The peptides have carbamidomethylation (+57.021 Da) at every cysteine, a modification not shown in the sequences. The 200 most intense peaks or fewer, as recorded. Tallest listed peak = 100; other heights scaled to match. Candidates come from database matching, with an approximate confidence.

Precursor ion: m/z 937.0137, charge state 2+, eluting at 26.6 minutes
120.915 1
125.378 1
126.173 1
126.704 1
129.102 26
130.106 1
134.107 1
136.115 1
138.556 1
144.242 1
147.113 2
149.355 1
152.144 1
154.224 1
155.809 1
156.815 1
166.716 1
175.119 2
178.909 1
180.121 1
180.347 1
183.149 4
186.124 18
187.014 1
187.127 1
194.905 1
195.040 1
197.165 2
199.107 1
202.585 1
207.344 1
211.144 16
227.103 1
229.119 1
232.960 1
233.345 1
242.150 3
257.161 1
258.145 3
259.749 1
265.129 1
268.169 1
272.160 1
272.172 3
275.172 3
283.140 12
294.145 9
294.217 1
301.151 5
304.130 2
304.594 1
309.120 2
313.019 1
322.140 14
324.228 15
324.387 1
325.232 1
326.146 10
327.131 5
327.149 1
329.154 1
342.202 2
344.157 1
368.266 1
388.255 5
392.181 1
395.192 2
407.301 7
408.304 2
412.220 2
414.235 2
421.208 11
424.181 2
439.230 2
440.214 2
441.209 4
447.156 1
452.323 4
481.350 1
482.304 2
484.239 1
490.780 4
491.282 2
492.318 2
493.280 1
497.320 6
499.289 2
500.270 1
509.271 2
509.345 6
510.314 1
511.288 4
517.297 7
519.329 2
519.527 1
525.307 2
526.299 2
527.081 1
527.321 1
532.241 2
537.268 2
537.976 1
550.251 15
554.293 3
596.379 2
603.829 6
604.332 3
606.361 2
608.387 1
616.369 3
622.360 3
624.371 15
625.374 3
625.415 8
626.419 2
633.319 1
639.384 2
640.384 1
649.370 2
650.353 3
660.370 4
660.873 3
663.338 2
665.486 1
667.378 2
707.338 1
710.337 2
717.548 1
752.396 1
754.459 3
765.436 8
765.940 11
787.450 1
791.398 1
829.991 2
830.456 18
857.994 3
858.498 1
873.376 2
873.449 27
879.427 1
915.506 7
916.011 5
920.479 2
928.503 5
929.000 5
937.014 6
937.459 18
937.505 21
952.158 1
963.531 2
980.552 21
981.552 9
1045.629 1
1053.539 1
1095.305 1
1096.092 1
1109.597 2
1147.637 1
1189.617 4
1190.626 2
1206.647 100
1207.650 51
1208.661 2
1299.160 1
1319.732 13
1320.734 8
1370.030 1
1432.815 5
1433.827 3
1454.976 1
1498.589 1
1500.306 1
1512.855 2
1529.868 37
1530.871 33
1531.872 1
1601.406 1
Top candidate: (+43.01)-DGKPLLPEPEEKPKPR (99%)
Modifications: carbamylation on the N-terminus
Share of listed intensity explained: 58%
Backbone bonds with an ion: 12 of 15
Organism: Homo sapiens
Precursor neutral mass: 1872.013 Da
Fragment matches: 175.119: y1; 183.149: internal-PL-CO; 186.124: internal-GK; 187.127: internal-GK+i; 199.107: internal-PE-CO; 211.144: internal-PL; 227.103: internal-PE; 258.145: internal-EK; 272.172: y2; 324.228: internal-PLL; 325.232: internal-PLL+i; 326.146: b3-H2O; 327.131: b3-NH3; 327.149: b3-H2O+i; 344.157: b3; 424.181: b4-NH3; 441.209: b4; 452.323: internal-KPLL; 484.239: internal-PEEK; 490.780: y8²⁺; 491.282: y8²⁺+i; 497.320: y4; 526.299: a5; 537.268: b5-NH3; 554.293: b5; 603.829: y10²⁺; 604.332: y10²⁺+i; 608.387: y5-NH3; 625.415: y5; 626.419: y5+i; 639.384: a6; 640.384: a6+i; 649.370: b6-H2O; 650.353: b6-NH3; 660.370: y11²⁺; 660.873: y11²⁺+i; 667.378: b6; 710.337: internal-PEPEEK; 754.459: y6; 765.436: y13²⁺; 765.940: y13²⁺+i; 857.994: y15²⁺; 858.498: y15²⁺+i; 928.503: parent-NH3²⁺; 929.000: parent-NH3²⁺+i; 937.014: parent²⁺; 963.531: y8-NH3; 980.552: y8; 981.552: y8+i; 1109.597: y9; 1189.617: y10-NH3; 1190.626: y10-NH3+i; 1206.647: y10; 1207.650: y10+i; 1208.661: y10+2i; 1319.732: y11; 1320.734: y11+i; 1432.815: y12; 1433.827: y12+i; 1512.855: y13-NH3; 1529.868: y13; 1530.871: y13+i; 1531.872: y13+2i

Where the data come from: The sample originates from Homo sapiens. Conditions of this sample: clinical group: histologically normal; time: adult; material: CD4+ T cells; extract: basic reversed-phase peptide fractionation; method: basic reversed-phase fractionation, LTQ Orbitrap Elite; fraction: 21. Proteins were digested with trypsin. Fragmented by HCD.